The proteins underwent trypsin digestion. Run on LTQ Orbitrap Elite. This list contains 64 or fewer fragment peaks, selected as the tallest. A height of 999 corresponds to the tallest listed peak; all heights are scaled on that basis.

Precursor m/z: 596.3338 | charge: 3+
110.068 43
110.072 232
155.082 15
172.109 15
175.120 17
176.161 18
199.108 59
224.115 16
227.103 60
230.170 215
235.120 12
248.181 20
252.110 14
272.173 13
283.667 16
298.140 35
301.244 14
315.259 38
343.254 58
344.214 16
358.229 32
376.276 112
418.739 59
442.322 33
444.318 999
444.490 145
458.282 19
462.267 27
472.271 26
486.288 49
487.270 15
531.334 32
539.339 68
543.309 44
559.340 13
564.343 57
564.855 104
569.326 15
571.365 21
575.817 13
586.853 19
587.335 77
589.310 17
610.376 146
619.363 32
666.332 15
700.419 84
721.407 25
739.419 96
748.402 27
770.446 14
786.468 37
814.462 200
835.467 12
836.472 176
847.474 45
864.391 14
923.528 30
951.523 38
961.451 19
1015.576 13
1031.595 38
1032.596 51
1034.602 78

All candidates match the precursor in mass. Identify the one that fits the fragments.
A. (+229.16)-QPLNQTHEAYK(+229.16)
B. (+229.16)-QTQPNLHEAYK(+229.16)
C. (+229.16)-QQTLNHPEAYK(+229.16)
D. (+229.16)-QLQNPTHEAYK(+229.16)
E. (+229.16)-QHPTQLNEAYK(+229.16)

The answer is C. b and y ion matches: 6 for A, 7 for B, 14 for C, 6 for D and 6 for E.

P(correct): 0.99
Identified fragments: 110.072 -> imm H, 230.170 -> whole tag, 298.140 -> int(PEA), 358.229 -> b1, 376.276 -> y1, 418.739 -> y5 2+, 486.288 -> b2, 487.270 -> y6 2+, 539.339 -> y2, 559.340 -> a3, 569.326 -> b3-H2O, 587.335 -> b3, 589.310 -> b8 2+, 610.376 -> y3, 700.419 -> b4, 721.407 -> y4-H2O, 739.419 -> y4, 786.468 -> a5, 814.462 -> b5, 836.472 -> y5, 923.528 -> a6, 951.523 -> b6